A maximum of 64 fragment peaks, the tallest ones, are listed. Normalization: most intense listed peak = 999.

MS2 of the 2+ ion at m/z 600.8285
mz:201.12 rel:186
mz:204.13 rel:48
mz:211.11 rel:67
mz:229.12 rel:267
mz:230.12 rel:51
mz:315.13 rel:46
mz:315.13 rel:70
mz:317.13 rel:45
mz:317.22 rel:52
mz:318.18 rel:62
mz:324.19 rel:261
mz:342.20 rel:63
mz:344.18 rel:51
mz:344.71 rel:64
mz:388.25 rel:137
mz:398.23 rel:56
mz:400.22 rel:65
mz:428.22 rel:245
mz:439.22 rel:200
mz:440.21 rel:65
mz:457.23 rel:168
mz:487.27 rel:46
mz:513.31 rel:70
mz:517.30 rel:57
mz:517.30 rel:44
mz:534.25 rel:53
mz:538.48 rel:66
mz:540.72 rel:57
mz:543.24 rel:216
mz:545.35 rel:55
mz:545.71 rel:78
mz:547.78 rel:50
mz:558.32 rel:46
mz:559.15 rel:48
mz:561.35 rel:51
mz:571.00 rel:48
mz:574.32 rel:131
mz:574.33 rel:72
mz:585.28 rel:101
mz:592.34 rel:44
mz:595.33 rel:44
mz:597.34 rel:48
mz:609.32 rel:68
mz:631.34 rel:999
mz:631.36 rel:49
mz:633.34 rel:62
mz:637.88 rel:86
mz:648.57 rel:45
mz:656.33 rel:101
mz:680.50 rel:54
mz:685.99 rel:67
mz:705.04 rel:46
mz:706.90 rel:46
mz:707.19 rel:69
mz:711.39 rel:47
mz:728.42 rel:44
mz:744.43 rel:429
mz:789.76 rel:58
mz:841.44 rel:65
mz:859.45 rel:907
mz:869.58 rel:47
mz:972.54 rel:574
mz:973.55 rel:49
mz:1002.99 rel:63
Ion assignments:
317.22  y3+ +IKG
388.25  y4+ +A
517.30  y5+ +E
574.32  y6+ +G
631.34  y7+ +G
744.43  y8+ +L
859.45  y9+ +D
972.54  y10+ +I
229.12  b2+ +EV
342.20  b3+ +I
457.23  b4+ +D
841.44  y9-H2O+
211.11  b2-H2O+
324.19  b3-H2O+
439.22  b4-H2O+
609.32  b6-H2O+
201.12  a2+
Leading candidate: EVIDLGGEAIKG
Estimated confidence: 99%
Mods: none
Molecular formula: C52H89N13O19
Precursor error: +2.2 ppm
Backbone bonds with an ion: 8 of 11
Residues the ladder does not order: E1-V2, I10-G12

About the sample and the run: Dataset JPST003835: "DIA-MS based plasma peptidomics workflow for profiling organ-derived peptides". The sample is from Mus musculus. Recorded for this sample: material: pancreas; extract: endogenous peptide extract. Enzyme field: none; sample not digested. Data acquired on timsTOF HT.